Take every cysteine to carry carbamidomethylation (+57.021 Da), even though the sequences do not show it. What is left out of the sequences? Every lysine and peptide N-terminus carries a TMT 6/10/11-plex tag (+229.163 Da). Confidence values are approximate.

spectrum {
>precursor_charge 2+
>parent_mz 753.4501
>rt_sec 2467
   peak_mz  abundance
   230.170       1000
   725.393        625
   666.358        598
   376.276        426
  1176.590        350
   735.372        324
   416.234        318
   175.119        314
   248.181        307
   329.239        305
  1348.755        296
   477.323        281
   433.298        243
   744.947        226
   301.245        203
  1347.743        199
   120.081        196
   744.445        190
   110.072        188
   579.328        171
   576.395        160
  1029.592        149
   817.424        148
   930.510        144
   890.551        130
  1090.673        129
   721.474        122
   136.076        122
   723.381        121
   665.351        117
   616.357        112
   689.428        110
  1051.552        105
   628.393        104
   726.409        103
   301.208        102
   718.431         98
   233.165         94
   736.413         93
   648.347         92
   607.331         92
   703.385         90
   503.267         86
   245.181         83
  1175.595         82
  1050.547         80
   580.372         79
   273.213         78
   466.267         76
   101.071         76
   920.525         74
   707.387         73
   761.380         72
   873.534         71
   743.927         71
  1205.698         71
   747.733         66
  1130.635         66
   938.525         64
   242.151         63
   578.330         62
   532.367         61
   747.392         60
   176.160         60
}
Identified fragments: 376.276 = y1; 477.323 = y2; 576.395 = y3; 890.551 = y6; 1090.673 = y8; 1205.698 = y9; 301.208 = b1; 416.234 = b2; 503.267 = b3; 616.357 = b4; 703.385 = b5; 817.424 = b6; 930.510 = b7; 1029.592 = b8; 1130.635 = b9; 873.534 = y6-NH3; 273.213 = a1; 744.445 = precursor-H2O 2+; 744.947 = precursor-NH3 2+; 230.170 = whole tag
Call: ADSLSNLVTK
Estimated confidence: firm, 99%
Modified residues: only the fixed ones | Molecular formula: C60[13C]8H118N14[15N]2O21 | Share of listed intensity explained: 37% | Bonds covered: 9 of 9 | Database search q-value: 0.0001 | Protein: Laminin subunit gamma 2 (Lamc2, F1LRH4) | Protein positions: 934-943 | Observed mass: 1504.886 Da

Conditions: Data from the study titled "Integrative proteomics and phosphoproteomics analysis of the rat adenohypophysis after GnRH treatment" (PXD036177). Taxon: Rattus norvegicus. Recorded for this sample: material: adenohypophysis; multiplexed conditions: negative control and GnRH (gonadorelin) treated. The peptides result from digestion with trypsin. Which instrument and fragmentation? Q Exactive HF and HCD.